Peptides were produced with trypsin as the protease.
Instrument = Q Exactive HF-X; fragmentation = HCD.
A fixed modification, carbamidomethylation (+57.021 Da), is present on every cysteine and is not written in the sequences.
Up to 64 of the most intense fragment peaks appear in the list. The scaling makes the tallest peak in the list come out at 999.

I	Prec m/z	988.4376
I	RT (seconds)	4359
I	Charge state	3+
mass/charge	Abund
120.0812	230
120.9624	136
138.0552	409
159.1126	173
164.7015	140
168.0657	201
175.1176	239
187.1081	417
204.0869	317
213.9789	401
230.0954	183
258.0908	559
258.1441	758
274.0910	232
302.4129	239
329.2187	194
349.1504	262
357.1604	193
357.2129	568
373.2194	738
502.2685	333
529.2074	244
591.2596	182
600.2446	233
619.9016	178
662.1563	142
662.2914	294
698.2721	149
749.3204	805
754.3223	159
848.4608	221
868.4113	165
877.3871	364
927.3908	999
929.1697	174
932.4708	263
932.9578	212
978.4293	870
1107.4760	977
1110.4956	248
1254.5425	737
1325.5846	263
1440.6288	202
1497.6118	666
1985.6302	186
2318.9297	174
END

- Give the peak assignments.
  120.0812 -> F immonium, 159.1126 -> a2, 175.1176 -> y1, 187.1081 -> b2, 230.0954 -> int(PC-CO), 258.0908 -> int(PC), 258.1441 -> b3, 329.2187 -> a4, 349.1504 -> int(YGQ), 357.1604 -> int(PCV), 357.2129 -> b4, 373.2194 -> y3, 502.2685 -> y4, 529.2074 -> int(PCVGN[Deamidated]), 600.2446 -> int(PCVGN[Deamidated]A), 662.2914 -> y5, 749.3204 -> y6, 868.4113 -> b8, 877.3871 -> y7, 927.3908 -> y16++, 978.4293 -> y8, 1107.4760 -> y9, 1254.5425 -> y10, 1325.5846 -> y11, 1440.6288 -> y12, 1497.6118 -> y13

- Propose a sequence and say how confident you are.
  * SVAVYGQYGGQPCVGN[Deamidated]AFETQSCEPTR	95%

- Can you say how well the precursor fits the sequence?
  Theory gives m/z 988.4360; the error is then +1.6 ppm.

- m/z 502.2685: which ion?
  You are looking at y4 at m/z 502.2685, which corresponds to the last 4 residues (EPTR), charge 1+.

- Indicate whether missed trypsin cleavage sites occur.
  Missed sites: 0.

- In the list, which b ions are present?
  b2, b3, b4 and b8.